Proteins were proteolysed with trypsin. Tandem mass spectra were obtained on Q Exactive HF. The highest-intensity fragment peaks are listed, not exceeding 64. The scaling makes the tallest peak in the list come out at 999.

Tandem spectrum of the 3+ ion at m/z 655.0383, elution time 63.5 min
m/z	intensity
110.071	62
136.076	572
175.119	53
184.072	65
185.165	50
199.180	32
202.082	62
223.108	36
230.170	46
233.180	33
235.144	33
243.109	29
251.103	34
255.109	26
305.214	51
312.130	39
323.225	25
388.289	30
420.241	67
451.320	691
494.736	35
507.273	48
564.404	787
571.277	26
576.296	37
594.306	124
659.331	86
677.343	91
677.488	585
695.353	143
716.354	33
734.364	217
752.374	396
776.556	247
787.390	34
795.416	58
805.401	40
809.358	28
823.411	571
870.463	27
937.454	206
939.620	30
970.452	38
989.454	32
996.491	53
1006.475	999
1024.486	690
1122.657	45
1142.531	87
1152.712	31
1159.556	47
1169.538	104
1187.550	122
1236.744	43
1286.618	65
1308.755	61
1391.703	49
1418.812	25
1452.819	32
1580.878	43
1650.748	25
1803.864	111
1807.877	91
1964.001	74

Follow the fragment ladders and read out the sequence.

Since the precursor at m/z 655.0383 has charge 3+, its neutral mass is 1962.093 Da.

y ions: C-terminus first, starting mass water plus a proton (19.018):
y1 451.320: +432.302 = K(+304.21)
y2 564.404: +113.084 = L/I
y3 677.488: +113.084 = L/I
y4 776.556: +99.068 = V
y5 939.620: +163.064 = Y
From: last y ion; to: whole peptide (MH+); difference: 1023.48 = a stretch that the mass alone does not identify

Reading from the N-terminal end, the b series starts at a proton (1.007):
b1 420.241: +419.234 = D with the terminal +304.21
b2 507.273: +87.032 = S
b3 594.306: +87.033 = S
b4 695.353: +101.047 = T
b5 752.374: +57.021 = G
b6 823.411: +71.037 = A
b7 937.454: +114.043 = N
b8 1024.486: +87.032 = S
b9 1187.550: +163.064 = Y
b10 1286.618: +99.068 = V
Delta (MH+ - H2O - last b): 658.47 = a stretch that the mass alone does not identify

The matched peptide is [TMTpro]-DSSTGANSYVIIK[TMTpro], calculated mass 1962.092 Da. The mass differences alone cannot distinguish L from I.

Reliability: confident
Peaks accounted for: y1 451.320, y2 564.404, y3 677.488, y4 776.556, y5 939.620, b1 420.241, b2 507.273, b3 594.306, b4 695.353, b5 752.374, b6 823.411, b7 937.454, b8 1024.486, b9 1187.550, b10 1286.618, b3-H2O 576.296, b4-H2O 677.343, b5-H2O 734.364, b6-H2O 805.401, b8-H2O 1006.475, b9-H2O 1169.538, a6 795.416, a8 996.491, a9 1159.556, NS-H2O internal 184.072, NS internal 202.082, SY-CO internal 223.108, GAN internal 243.109, SY internal 251.103, Imm-Y 136.076, whole tag 305.214